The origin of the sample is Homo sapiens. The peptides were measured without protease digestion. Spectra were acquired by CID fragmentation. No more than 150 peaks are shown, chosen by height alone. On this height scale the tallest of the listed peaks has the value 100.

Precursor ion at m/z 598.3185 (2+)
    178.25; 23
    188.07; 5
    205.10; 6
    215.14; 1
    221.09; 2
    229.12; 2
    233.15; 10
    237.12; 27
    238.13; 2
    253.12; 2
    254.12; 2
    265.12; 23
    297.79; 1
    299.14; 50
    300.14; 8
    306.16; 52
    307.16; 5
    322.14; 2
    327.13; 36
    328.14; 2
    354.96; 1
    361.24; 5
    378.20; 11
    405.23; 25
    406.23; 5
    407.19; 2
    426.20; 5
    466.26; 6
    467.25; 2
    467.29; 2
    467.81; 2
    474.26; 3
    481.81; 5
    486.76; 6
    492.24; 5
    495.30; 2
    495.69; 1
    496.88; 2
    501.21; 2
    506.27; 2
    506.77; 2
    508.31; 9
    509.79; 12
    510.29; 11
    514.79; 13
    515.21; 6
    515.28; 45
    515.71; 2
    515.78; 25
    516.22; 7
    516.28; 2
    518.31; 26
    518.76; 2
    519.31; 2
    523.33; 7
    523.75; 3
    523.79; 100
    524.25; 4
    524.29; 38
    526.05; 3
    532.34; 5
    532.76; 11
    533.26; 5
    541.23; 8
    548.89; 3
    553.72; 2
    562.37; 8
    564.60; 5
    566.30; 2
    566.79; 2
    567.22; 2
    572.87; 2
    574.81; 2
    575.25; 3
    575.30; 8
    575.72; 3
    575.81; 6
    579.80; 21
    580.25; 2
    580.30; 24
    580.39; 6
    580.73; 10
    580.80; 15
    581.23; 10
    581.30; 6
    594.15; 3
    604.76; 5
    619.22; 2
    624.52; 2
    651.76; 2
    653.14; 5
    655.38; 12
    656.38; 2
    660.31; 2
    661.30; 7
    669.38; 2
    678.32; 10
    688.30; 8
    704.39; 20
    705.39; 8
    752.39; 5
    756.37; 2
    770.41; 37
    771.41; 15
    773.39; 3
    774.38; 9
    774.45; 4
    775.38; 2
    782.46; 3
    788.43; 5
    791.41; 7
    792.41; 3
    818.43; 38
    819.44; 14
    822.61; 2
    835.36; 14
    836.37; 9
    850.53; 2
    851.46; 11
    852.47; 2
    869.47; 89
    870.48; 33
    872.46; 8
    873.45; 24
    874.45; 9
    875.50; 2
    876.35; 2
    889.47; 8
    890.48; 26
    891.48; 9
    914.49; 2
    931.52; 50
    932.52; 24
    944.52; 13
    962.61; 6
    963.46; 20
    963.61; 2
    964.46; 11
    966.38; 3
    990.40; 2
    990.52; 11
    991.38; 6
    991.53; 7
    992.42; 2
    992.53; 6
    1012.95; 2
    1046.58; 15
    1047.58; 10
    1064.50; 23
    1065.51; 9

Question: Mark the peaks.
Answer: y2+ 306.16; y3+ 405.23; y4+ 518.31; y5+ 704.39; y6+ 818.43; y7+ 931.52; y7++ 466.26; b2+ 265.12; b3+ 378.20; b4+ 492.24; b5+ 678.32; b6+ 791.41; b7+ 890.48; b8+ 1046.58; b8++ 523.79; y7-NH3+ 914.49; b5-H2O+ 660.31; b5-NH3+ 661.30; b6-H2O+ 773.39; b6-NH3+ 774.38; b7-H2O+ 872.46; b7-NH3+ 873.45; b8-H2O++ 514.79; b8-NH3++ 515.28; a2+ 237.12; a2+ iso1 238.13; y2+ iso1 307.16; y3+ iso1 406.23; b8-NH3++ iso1 515.78; b8-NH3++ iso2 516.28; y4+ iso1 519.31; b8++ iso1 524.29; y5+ iso1 705.39; b6-NH3+ iso1 775.38; b6+ iso1 792.41; y6+ iso1 819.44; b7-NH3+ iso1 874.45; b7+ iso1 891.48; y7+ iso1 932.52; b8+ iso1 1047.58

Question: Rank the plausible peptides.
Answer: {"TYLNWLVRM": "almost certain"}
Looks chimeric with: YYVDFFKTL (2+, m/z 598.31): y2+ 233.15; b2+ 327.13; y3+ 361.24; b3+ 426.20; y4+ 508.31; b4+ 541.23; y5+ 655.38; b5+ 688.30; y6+ 770.41; b6+ 835.36; y7+ 869.47; b7+ 963.46; b8+ 1064.50